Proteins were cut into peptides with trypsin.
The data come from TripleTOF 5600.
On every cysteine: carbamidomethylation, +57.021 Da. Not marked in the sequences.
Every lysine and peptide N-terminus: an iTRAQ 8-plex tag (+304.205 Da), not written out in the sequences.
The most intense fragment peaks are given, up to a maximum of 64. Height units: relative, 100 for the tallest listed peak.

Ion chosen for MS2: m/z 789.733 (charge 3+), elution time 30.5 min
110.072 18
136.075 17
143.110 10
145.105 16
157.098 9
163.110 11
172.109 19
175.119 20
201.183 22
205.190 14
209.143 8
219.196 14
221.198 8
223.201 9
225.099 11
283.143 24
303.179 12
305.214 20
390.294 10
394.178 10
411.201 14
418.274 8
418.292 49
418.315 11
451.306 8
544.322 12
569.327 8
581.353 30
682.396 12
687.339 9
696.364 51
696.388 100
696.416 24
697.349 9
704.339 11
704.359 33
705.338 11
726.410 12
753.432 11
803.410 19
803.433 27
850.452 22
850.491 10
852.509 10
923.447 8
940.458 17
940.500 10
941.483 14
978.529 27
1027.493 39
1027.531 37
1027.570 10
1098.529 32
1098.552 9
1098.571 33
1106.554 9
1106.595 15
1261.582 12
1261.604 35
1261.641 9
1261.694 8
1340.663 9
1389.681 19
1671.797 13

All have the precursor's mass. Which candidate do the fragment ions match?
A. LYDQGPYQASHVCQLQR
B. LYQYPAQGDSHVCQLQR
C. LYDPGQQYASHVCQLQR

Answer: C
Compare the matched b and y ions: 14 for A, 9 for B and 17 for C.

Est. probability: 99%
Matched peaks:
  110.072 imm. H
  136.075 imm. Y
  175.119 y1
  225.099 int SH
  303.179 y2
  305.214 tag ion
  411.201 int PGQQ
  418.292 b1
  544.322 y4
  581.353 b2
  696.388 b3
  704.359 y5
  803.410 y6
  850.452 b5
  923.447 y7-NH3
  978.529 b6
  1027.493 y8
  1098.552 y9
  1106.595 b7
  1261.604 y10
  1340.663 b9
  1389.681 y11
  1671.797 y14